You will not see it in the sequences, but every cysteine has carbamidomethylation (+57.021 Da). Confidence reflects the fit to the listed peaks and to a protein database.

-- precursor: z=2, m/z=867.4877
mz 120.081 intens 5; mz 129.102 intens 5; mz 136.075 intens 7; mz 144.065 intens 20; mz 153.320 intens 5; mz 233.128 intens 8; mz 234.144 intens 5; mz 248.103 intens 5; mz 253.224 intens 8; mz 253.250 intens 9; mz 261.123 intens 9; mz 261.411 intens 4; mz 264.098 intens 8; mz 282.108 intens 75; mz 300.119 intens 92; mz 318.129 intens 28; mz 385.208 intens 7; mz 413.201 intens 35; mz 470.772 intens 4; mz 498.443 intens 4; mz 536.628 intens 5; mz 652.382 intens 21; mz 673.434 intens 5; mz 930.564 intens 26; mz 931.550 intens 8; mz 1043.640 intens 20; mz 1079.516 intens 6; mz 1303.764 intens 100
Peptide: (ac)-TSSIPYIGSIINLVSK - fairly high
Modified residues: acetylation on the N-terminus
Formula: C79H132N18O25
Calculated mass: 1732.9611 Da
Share of listed intensity explained: 73%
Bonds covered: 7 of 15
Protein match: Sm domain-containing protein (NEMVEDRAFT_v1g81599, A7RHB0)
Residues: 2-17
Residues the ladder does not order: P5-Y6, G8-I10, I11-V14, S15-K16
Fragment matches:
mz 120.081 intens 5 unassigned; mz 129.102 intens 5 y1-18; mz 136.075 intens 7 imm Y; mz 144.065 intens 20 b1; mz 153.320 intens 5 unassigned; mz 233.128 intens 8 internal PY-28; mz 234.144 intens 5 y2; mz 248.103 intens 5 unassigned; mz 253.224 intens 8 unassigned; mz 253.250 intens 9 unassigned; mz 261.123 intens 9 internal PY; mz 261.411 intens 4 unassigned; mz 264.098 intens 8 unassigned; mz 282.108 intens 75 unassigned; mz 300.119 intens 92 b3-18; mz 318.129 intens 28 b3; mz 385.208 intens 7 internal SSIP; mz 413.201 intens 35 b4-18; mz 470.772 intens 4 unassigned; mz 498.443 intens 4 unassigned; mz 536.628 intens 5 unassigned; mz 652.382 intens 21 y12^2; mz 673.434 intens 5 y6; mz 930.564 intens 26 y9; mz 931.550 intens 8 unassigned; mz 1043.640 intens 20 y10; mz 1079.516 intens 6 unassigned; mz 1303.764 intens 100 y12

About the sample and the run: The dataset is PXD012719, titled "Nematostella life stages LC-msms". This one is from Nematostella vectensis. Protein cleavage by trypsin. Data were collected with HCD fragmentation on Q Exactive.